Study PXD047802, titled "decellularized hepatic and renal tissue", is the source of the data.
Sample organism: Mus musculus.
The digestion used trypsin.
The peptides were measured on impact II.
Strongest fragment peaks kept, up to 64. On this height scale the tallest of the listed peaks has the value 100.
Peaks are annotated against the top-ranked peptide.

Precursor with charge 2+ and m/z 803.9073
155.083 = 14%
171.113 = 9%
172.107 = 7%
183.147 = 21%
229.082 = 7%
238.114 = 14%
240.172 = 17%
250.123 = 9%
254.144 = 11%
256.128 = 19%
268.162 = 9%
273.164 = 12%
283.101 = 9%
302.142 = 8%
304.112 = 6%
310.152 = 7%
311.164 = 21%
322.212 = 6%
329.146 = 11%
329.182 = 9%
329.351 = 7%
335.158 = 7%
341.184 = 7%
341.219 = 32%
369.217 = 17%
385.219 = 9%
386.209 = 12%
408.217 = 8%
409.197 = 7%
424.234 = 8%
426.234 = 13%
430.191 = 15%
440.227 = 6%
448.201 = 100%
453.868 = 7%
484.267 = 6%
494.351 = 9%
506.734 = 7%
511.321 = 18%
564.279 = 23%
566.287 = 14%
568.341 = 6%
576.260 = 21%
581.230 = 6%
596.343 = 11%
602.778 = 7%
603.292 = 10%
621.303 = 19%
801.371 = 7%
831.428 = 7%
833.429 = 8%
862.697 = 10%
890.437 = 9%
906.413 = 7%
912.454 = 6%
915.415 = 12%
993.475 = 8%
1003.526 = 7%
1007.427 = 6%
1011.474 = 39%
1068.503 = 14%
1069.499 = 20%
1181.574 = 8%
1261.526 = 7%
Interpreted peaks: nothing assigned
Peptide call: no confident match